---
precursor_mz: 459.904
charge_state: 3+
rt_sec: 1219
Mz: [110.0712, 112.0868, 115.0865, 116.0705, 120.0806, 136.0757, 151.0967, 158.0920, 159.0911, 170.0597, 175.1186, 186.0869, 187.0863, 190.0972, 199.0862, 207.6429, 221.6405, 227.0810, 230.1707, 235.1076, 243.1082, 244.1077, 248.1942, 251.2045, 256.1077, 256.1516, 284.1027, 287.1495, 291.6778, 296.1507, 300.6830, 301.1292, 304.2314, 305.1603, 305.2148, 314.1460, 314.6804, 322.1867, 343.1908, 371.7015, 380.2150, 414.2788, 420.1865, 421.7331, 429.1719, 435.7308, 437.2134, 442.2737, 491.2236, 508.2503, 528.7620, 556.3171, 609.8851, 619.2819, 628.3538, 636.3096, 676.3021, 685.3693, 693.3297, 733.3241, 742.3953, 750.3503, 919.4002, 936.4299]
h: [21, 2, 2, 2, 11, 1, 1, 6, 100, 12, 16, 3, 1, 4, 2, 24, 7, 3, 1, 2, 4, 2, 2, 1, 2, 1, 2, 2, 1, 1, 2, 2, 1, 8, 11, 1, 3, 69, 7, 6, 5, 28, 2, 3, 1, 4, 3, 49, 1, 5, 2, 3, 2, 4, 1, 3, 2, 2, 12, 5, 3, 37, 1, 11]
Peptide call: (tmtpro)-HWGGQADFR
ID confidence: 0.99
Mods: a TMTpro tag on the N-terminus
Formula: C56[13C]7H89N17[15N]2O16
Calculated mass: 1376.6910 Da
Matched intensity: 84%
Backbone bonds with an ion: 8 of 8
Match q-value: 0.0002
Species: Homo sapiens
Neutral mass: 1376.690 Da
Order taken from the database: none
Fragment matches:
* 110.0712 = immonium H
* 112.0868 = immonium R-NH3
* 120.0806 = immonium F
* 158.0920 = y1-NH3
* 159.0911 = immonium W
* 175.1186 = y1
* 186.0869 = internal-GQ
* 221.6405 = b1++
* 243.1082 = internal-GGQ
* 244.1077 = internal-WG
* 301.1292 = internal-WGG
* 305.1603 = y2-NH3
* 305.2148 = tag ion
* 314.1460 = internal-GGQA
* 314.6804 = b2++
* 322.1867 = y2
* 343.1908 = b3++
* 371.7015 = b4++
* 414.2788 = a1
* 420.1865 = y3-NH3
* 435.7308 = b5++
* 437.2134 = y3
* 442.2737 = b1
* 491.2236 = y4-NH3
* 508.2503 = y4
* 528.7620 = b7++
* 619.2819 = y5-NH3
* 628.3538 = b2
* 636.3096 = y5
* 676.3021 = y6-NH3
* 685.3693 = b3
* 693.3297 = y6
* 733.3241 = y7-NH3
* 742.3953 = b4
* 750.3503 = y7
* 919.4002 = y8-NH3
* 936.4299 = y8

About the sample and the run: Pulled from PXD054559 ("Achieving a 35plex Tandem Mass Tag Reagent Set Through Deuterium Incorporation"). Organism(s): Homo sapiens. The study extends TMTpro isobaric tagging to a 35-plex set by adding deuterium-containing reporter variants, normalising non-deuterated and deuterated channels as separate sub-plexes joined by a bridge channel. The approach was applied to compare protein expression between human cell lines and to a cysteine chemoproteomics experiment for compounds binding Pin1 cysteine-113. Recorded for this sample: material: cells. Proteins were digested with trypsin. MS2 fragmentation method: HCD.